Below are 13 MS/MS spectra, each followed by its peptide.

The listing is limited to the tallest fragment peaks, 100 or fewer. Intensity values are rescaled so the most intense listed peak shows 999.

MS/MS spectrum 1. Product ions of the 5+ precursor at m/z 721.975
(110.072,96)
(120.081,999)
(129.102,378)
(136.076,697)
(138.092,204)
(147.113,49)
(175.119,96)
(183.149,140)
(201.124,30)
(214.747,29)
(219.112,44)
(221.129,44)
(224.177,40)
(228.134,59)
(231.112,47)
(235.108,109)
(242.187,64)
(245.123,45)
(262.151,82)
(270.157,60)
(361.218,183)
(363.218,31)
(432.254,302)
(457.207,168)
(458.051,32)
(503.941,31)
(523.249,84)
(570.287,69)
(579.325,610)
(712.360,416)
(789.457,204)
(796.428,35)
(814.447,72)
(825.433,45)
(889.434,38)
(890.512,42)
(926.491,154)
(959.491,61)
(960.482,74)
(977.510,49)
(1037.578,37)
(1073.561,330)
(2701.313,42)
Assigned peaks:
- Imm-H, 110.072
- Imm-F, 120.081
- Imm-Y, 136.076
- y1, 175.119
- int(SL), 201.124
- int(FA), 219.112
- b2-H2O, 224.177
- b2, 242.187
- y2-NH3, 245.123
- y2, 262.151
- y3, 361.218
- y4, 432.254
- int(PPNVD), 523.249
- y5, 579.325
- y7, 789.457
- y8, 890.512
- y9, 1037.578
Proposed sequence: KLPPNVDFYSASVYHSLGIDHDLFTPIFAVSR
Chance of being right: 90%
Not ruled out: nothing close

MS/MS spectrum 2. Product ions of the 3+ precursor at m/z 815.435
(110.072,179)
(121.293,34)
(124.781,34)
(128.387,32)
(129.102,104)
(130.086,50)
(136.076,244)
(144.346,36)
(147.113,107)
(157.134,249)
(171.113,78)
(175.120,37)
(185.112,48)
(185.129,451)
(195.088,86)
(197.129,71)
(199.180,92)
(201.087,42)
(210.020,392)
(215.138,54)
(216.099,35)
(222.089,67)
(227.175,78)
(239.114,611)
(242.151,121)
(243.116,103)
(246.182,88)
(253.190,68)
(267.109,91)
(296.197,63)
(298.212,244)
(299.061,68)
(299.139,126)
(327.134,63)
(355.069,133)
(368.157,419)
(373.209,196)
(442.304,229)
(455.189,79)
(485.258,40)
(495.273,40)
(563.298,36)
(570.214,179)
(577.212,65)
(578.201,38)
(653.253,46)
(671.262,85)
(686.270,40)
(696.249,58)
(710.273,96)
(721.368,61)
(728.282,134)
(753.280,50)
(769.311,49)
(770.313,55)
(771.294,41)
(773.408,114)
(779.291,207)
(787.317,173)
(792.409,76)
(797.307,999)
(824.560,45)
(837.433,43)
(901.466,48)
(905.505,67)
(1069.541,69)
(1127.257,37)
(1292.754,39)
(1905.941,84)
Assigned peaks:
- y1-H2O, 129.102
- y1-NH3, 130.086
- y1, 147.113
- a2, 157.134
- b2, 185.129
- b3, 298.212
- y3, 373.209
- y7, 773.408
- y16 2+, 837.433
- y8, 901.466
- y18, 1905.941
Proposed sequence: ALILQTMAGATDMLLQSGKQPEK
Chance of being right: 90%
Not ruled out: nothing close

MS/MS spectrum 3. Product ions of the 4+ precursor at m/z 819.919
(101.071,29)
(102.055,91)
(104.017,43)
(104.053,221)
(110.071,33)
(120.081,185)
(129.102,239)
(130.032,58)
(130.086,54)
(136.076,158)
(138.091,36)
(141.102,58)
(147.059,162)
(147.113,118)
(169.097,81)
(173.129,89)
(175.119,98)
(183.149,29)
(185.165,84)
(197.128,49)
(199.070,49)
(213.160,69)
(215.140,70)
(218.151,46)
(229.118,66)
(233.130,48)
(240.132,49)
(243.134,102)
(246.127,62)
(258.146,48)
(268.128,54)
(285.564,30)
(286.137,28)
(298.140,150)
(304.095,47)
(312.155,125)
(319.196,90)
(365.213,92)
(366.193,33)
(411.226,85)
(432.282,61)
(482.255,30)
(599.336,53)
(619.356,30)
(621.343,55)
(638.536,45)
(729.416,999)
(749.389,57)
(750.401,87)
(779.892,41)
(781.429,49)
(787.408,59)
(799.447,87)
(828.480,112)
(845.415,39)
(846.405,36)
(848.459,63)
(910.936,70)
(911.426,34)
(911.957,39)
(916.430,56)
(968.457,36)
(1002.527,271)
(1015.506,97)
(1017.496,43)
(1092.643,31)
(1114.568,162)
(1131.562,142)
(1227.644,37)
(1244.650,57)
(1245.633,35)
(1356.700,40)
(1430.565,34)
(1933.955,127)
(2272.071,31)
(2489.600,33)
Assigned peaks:
- Imm-E, 102.055
- Imm-M, 104.053
- y1-H2O, 129.102
- y1-NH3, 130.086
- int(PA-CO), 141.102
- y1, 147.113
- int(PA), 169.097
- int(LV-CO), 185.165
- int(VP), 197.128
- int(LV), 213.160
- int(LT), 215.140
- y2, 218.151
- int(IE), 243.134
- int(PAE), 298.140
- int(C[+71.0371]E), 304.095
- y3, 319.196
- y7 2+, 365.213
- int(PAEL), 411.226
- y4, 432.282
- b5, 599.336
- y7, 729.416
- b14 2+, 779.892
- b7, 799.447
- y8, 828.480
- b15 2+, 845.415
- b16 2+, 910.936
- y9, 1002.527
- y19-NH3 2+, 1015.506
- y10, 1131.562
- y11-NH3, 1227.644
- y11, 1244.650
- b17, 1933.955
Proposed sequence: KLIEDSIKC[+71.0371]EEAGAMMLVLEC[+71.0371]VPAELTAK
Chance of being right: 90%
Not ruled out: nothing close

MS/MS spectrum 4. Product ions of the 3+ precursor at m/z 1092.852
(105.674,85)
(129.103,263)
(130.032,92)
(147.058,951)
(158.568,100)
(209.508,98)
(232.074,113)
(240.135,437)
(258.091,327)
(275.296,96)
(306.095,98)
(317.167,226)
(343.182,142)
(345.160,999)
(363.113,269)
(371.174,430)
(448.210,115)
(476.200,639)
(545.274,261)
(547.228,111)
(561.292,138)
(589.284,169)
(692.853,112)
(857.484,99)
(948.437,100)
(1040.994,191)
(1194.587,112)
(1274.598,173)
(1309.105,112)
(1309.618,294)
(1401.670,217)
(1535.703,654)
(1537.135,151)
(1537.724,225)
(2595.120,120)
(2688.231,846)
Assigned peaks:
- y1-H2O, 129.103
- int(GC[+71.0371]), 232.074
- int(C[+71.0371]M), 306.095
- a3, 317.167
- b3, 345.160
- int(GC[+71.0371]M), 363.113
- b4, 476.200
- int(PMTSK), 545.274
- b5, 589.284
- y10, 1194.587
- y23 2+, 1309.105
- y11, 1309.618
- y13, 1535.703
- y24, 2688.231
Proposed sequence: IGC[+71.0371]MIAATTTYPMTSKPEDVFAAMENERK
Chance of being right: 90%
Not ruled out: nothing close

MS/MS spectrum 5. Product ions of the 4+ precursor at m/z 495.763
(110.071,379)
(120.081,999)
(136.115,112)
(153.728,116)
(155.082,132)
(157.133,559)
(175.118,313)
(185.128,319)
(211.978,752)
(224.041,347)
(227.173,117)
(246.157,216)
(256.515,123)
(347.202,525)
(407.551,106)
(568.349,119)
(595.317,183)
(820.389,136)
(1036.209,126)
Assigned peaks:
- Imm-H, 110.071
- Imm-F, 120.081
- a2, 157.133
- y1, 175.118
- b2, 185.128
- int(LI), 227.173
- y2, 246.157
- y3, 347.202
- y5, 595.317
Proposed sequence: ALILHADHELNASTFTAR
Chance of being right: 90%
Not ruled out: nothing close

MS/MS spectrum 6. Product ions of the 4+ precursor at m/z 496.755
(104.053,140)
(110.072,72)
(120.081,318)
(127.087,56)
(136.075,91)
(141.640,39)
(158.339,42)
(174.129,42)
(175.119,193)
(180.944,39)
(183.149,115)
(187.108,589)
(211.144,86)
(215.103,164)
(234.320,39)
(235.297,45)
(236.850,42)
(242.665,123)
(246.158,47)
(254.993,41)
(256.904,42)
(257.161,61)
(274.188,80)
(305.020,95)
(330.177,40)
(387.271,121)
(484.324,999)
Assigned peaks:
- Imm-M, 104.053
- Imm-H, 110.072
- Imm-F, 120.081
- y1, 175.119
- int(PL-CO), 183.149
- a2, 187.108
- int(PL), 211.144
- b2, 215.103
- y4 2+, 242.665
- y2-NH3, 257.161
- y2, 274.188
- y3, 387.271
- y4, 484.324
Proposed sequence: DVTGFVLGGHGDDMVPLVR
Chance of being right: 90%
Not ruled out: nothing close

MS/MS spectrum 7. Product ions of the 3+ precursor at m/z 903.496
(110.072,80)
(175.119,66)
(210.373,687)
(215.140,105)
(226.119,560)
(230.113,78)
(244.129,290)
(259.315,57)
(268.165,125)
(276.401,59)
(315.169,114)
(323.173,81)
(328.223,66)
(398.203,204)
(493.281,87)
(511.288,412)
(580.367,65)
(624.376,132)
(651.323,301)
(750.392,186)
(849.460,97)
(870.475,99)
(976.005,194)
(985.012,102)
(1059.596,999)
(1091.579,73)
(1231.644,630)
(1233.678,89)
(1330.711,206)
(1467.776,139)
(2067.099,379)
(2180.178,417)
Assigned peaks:
- Imm-H, 110.072
- y1, 175.119
- int(TL), 215.140
- b3-H2O, 226.119
- int(QT), 230.113
- b3, 244.129
- b4, 315.169
- int(TLL), 328.223
- b5-H2O, 398.203
- b6-H2O, 511.288
- b7-H2O, 624.376
- y6, 651.323
- y7, 750.392
- y8, 849.460
- y19-NH3 2+, 976.005
- y10, 1059.596
- y12, 1231.644
- y13, 1330.711
- y14, 1467.776
- y20, 2067.099
- y21, 2180.178
Proposed sequence: GSVATLLVQTGTLHVGDPIVVGNTFGR
Chance of being right: 90%
Not ruled out: nothing close

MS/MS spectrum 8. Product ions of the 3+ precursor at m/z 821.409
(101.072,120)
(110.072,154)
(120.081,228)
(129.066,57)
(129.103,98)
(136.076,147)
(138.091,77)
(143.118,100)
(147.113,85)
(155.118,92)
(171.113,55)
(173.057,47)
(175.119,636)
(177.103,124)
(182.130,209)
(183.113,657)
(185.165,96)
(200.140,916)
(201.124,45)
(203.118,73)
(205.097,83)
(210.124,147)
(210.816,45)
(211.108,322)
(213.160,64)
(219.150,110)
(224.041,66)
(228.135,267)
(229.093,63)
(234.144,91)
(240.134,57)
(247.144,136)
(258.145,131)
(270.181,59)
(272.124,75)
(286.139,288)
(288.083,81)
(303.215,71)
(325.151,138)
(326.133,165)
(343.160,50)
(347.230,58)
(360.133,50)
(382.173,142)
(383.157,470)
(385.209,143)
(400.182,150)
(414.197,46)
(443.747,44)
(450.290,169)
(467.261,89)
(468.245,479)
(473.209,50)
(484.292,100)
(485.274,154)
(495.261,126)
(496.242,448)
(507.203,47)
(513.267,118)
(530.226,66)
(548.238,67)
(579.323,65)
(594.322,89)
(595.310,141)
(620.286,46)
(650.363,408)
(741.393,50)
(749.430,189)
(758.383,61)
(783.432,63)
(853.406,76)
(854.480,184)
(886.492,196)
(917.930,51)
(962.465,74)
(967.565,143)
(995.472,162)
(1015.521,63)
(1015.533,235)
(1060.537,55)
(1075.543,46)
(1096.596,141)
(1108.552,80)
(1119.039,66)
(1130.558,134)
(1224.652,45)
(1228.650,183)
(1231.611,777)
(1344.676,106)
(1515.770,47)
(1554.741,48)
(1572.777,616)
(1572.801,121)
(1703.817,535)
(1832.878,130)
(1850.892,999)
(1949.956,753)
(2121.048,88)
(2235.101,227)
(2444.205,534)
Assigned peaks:
- a1, 101.072
- Imm-H, 110.072
- Imm-F, 120.081
- int(GI-CO), 143.118
- int(GI), 171.113
- int(DG), 173.057
- y1, 175.119
- int(IV-CO), 185.165
- a2, 200.140
- b2-H2O, 210.124
- b2-NH3, 211.108
- int(IV), 213.160
- int(VF-CO), 219.150
- b2, 228.135
- int(GGN), 229.093
- int(VF), 247.144
- int(GIV), 270.181
- int(VDG), 272.124
- int(DGI), 286.139
- y2, 303.215
- b3-H2O, 325.151
- b3-NH3, 326.133
- b3, 343.160
- int(MGGN), 360.133
- b4-H2O, 382.173
- b4-NH3, 383.157
- int(VDGI), 385.209
- b4, 400.182
- y7 2+, 443.747
- a5, 485.274
- b5-H2O, 495.261
- b5-NH3, 496.242
- b5, 513.267
- y4, 579.323
- b6-H2O, 594.322
- b6-NH3, 595.310
- y5, 650.363
- b7-H2O, 741.393
- y6, 749.430
- y13 2+, 758.383
- y7, 886.492
- y8, 1015.533
- y19 2+, 1060.537
- y9, 1130.558
- b12, 1231.611
- y13, 1515.770
- y14, 1572.777
- y15, 1703.817
- y16-H2O, 1832.878
- y16, 1850.892
- y17, 1949.956
- y20, 2235.101
Proposed sequence: QVDGIVFMGGNITDEHVAEFKR
Chance of being right: 99%
Not ruled out: nothing close

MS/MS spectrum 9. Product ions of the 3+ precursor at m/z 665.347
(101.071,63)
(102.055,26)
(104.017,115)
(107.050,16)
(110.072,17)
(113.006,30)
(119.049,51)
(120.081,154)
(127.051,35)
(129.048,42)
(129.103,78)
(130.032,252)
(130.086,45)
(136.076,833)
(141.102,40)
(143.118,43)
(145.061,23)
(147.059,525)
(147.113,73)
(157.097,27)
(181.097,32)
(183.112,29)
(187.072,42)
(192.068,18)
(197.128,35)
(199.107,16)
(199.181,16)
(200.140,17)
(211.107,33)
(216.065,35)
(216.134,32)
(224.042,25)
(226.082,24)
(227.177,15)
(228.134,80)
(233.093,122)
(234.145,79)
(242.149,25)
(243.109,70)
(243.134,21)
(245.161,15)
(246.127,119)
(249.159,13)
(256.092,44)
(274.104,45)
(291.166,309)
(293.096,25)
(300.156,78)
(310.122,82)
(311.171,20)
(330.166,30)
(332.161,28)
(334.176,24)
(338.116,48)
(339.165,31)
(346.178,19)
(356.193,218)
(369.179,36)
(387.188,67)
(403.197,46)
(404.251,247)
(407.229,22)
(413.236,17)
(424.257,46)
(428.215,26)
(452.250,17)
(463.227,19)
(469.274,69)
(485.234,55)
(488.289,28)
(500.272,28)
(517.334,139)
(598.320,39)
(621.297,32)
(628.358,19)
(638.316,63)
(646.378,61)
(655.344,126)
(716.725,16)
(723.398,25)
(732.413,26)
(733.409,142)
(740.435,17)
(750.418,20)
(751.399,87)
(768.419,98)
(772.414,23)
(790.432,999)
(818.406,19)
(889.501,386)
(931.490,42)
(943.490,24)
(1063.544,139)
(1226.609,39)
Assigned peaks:
- Imm-Q, 101.071
- Imm-E, 102.055
- int(GS-H2O), 127.051
- y1-H2O, 129.103
- y1-NH3, 130.086
- Imm-Y, 136.076
- int(GS), 145.061
- y1, 147.113
- int(VG), 157.097
- int(EG), 187.072
- int(IL-CO), 199.181
- a2, 200.140
- b2-NH3, 211.107
- y2-H2O, 216.134
- int(IL), 227.177
- b2, 228.134
- y2, 234.145
- int(QI), 242.149
- int(NQ), 243.109
- int(IE), 243.134
- int(GSE-H2O), 256.092
- int(GSE), 274.104
- y3, 291.166
- int(IEG), 300.156
- int(YC[+71.0371]-CO), 310.122
- int(SEI), 330.166
- int(GIY), 334.176
- int(YC[+71.0371]), 338.116
- b3-NH3, 339.165
- b3, 356.193
- int(GSEI), 387.188
- y4, 404.251
- int(QIEG), 428.215
- b4-NH3, 452.250
- b4, 469.274
- int(NQIE), 485.234
- y5, 517.334
- b5, 598.320
- b6-NH3, 638.316
- y6, 646.378
- b6, 655.344
- y7, 733.409
- a7, 740.435
- b7-H2O, 750.418
- b7-NH3, 751.399
- b7, 768.419
- y8-H2O, 772.414
- y8, 790.432
- y9, 889.501
- b8, 931.490
- y10, 1063.544
- y11, 1226.609
Proposed sequence: LNQIEGIYC[+71.0371]VGSEILGSK
Chance of being right: 90%
Not ruled out: nothing close

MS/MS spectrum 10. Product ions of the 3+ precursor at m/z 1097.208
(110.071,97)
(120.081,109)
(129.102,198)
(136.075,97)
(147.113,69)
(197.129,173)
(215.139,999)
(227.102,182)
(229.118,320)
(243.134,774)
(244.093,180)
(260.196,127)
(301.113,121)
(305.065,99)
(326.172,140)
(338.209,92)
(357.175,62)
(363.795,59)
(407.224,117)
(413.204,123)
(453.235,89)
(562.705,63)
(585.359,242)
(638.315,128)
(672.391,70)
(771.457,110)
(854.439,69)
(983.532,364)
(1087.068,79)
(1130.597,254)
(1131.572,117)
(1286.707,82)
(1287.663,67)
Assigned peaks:
- Imm-H, 110.071
- Imm-F, 120.081
- y1-H2O, 129.102
- y1, 147.113
- a2, 215.139
- int(PE), 227.102
- int(LD), 229.118
- b2, 243.134
- int(DQ), 244.093
- y2, 260.196
- int(DQG), 301.113
- int(PEV), 326.172
- b3-H2O, 338.209
- int(LDQ), 357.175
- int(VSPE), 413.204
- b4-H2O, 453.235
- y5, 585.359
- b6-H2O, 638.315
- y6, 672.391
- y7, 771.457
- y9, 983.532
- y10, 1130.597
- y12, 1286.707
Proposed sequence: EILDQGMESDGFIFNLGHGVFPDVSPEVLK
Chance of being right: 90%
Not ruled out: nothing close

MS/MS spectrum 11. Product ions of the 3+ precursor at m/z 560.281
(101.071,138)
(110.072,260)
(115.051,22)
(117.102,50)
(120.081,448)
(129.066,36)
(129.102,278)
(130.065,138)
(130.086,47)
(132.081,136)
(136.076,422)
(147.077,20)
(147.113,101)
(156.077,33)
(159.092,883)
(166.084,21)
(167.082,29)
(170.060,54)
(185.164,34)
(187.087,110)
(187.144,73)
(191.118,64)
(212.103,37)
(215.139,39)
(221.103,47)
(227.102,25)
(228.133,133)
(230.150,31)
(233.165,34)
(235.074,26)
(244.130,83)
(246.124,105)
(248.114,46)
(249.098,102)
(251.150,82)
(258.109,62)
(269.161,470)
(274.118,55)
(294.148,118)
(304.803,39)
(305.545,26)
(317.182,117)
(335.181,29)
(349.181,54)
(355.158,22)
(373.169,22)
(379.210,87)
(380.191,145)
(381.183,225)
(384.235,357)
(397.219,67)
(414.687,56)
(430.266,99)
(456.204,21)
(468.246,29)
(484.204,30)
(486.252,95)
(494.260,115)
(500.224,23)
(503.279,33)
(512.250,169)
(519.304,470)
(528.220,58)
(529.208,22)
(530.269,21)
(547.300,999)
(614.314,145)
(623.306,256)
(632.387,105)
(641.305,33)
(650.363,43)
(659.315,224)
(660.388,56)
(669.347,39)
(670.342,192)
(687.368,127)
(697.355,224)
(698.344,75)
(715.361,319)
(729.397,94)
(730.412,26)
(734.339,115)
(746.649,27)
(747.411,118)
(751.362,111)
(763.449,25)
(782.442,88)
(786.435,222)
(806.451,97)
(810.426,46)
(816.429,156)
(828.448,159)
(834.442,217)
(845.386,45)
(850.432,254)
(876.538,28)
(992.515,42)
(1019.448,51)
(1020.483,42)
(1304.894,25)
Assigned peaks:
- Imm-Q, 101.071
- Imm-H, 110.072
- Imm-F, 120.081
- Imm-Y, 136.076
- Imm-W, 159.092
- int(LN), 228.133
- int(SW-CO), 246.124
- y4-NH3 2+, 248.114
- y2-H2O, 251.150
- y2, 269.161
- int(SW), 274.118
- y3-H2O, 379.210
- y3-NH3, 380.191
- b3, 384.235
- y3, 397.219
- y6-NH3 2+, 414.687
- y4, 512.250
- a4, 519.304
- int(FDQH), 528.220
- b4-NH3, 530.269
- b4, 547.300
- a5, 632.387
- y5-H2O, 641.305
- y5, 659.315
- b5, 660.388
- b6-H2O, 729.397
- b6, 747.411
- a7, 806.451
- b7-H2O, 816.429
- b7, 834.442
- y6, 845.386
- y8, 1019.448
Proposed sequence: RLNYISSWFDQHL
Chance of being right: 99%
Not ruled out: nothing close

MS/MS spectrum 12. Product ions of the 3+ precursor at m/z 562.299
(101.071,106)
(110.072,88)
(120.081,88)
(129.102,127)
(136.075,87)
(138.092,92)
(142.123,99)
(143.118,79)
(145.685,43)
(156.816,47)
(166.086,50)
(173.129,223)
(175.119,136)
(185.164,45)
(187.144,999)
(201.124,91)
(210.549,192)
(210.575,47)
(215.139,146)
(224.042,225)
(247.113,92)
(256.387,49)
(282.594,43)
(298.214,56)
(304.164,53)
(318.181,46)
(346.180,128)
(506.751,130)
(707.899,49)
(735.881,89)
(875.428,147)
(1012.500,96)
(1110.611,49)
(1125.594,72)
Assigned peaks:
- Imm-H, 110.072
- y1, 175.119
- a2, 187.144
- b2, 215.139
- int(VM[+15.9949]), 247.113
- int(VM[+15.9949]V), 346.180
- y8 2+, 506.751
- y12 2+, 735.881
- y8, 1012.500
- y9, 1125.594
Proposed sequence: TIVM[+15.9949]VLHDLNLAC[+71.0371]R
Chance of being right: 90%
Not ruled out: nothing close

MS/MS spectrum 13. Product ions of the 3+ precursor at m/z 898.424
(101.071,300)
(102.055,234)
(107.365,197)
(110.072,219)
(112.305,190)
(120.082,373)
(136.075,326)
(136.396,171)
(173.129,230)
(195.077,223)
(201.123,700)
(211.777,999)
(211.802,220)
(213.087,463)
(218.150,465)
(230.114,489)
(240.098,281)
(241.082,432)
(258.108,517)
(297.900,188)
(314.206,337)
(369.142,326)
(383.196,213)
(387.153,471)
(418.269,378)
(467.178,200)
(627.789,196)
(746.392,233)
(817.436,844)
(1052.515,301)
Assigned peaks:
- a1, 101.071
- Imm-E, 102.055
- Imm-H, 110.072
- Imm-F, 120.082
- Imm-Y, 136.075
- y2-NH3, 201.123
- y2, 218.150
- a2, 230.114
- b2-H2O, 240.098
- b2-NH3, 241.082
- b2, 258.108
- b3-H2O, 369.142
- b3, 387.153
- y4, 418.269
- b4-NH3, 467.178
- y7, 746.392
- y8, 817.436
Proposed sequence: QEEPLFTDHEYSSEALAQAETVAK
Chance of being right: 90%
Not ruled out: nothing close

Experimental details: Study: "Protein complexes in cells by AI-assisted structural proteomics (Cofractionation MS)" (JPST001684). Organism of origin: Bacillus subtilis subsp. subtilis str. 168. The protease used was trypsin. Acquired on Q Exactive.